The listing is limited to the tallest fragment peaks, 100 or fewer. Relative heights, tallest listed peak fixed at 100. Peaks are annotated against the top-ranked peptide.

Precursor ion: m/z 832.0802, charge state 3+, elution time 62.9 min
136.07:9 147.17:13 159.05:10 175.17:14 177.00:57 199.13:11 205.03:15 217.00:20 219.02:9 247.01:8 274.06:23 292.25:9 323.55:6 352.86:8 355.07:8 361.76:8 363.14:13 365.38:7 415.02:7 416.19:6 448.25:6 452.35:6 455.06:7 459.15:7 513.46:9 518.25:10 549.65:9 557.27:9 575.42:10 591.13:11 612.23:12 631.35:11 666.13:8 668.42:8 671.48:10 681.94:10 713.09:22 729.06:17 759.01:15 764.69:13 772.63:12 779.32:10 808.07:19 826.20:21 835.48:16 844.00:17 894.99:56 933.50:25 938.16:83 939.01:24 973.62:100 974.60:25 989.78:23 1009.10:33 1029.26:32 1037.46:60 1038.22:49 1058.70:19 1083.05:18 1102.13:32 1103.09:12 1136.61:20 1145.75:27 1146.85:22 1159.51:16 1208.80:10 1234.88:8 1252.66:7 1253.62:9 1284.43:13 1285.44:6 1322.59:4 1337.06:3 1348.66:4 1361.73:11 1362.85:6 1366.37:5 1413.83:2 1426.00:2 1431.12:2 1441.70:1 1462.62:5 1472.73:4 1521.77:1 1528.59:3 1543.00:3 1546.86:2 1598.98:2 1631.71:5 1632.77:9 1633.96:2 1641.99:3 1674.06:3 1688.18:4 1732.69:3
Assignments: {"y1 +K": 147.17, "y8": 933.50, "y11^2+ +SLK": 631.35, "y12^2+ +Y": 713.09, "y14^2+ +FD": 844.00, "y16^2+ +ST": 938.16, "y17^2+ +A": 973.62, "y18^2+ +A": 1009.10, "y19^2+ +G": 1037.46, "y20^2+ +E": 1102.13, "y21^2+ +S": 1145.75, "b2 +GF": 205.03, "b3 +S": 292.25, "y13-H2O": 1521.77, "y21-H2O^2+": 1136.61, "b3-H2O": 274.06, "b15-H2O^2+": 772.63, "a2": 177.00, "precursor-H2O^3+": 826.20, "Imm-Y": 136.07}
Hits:
- GFSEGAASTFDYSLKDRAPFTVK: 99%
PTMs: none
Precursor error: +0.5 ppm
Bond coverage: 11 of 22
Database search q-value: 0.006
Protein match: Intermembrane lipid transfer protein VPS13C (Vps13c, Q8BX70)
Residues: 2400-2422
Order not shown by the fragments: G1-F2, S8-T9, F10-D11, S13-K15, D16-V22

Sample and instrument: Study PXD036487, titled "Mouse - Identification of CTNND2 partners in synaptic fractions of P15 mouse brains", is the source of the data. Organism(s): Mus musculus. Sample conditions: strain: Swiss; material: brain synaptic membrane fraction; time: postnatal day 15. Protease: trypsin. Mass spectrometer Orbitrap Fusion, fragmentation HCD. Fragment masses are of low resolution, good to about 0.5 m/z.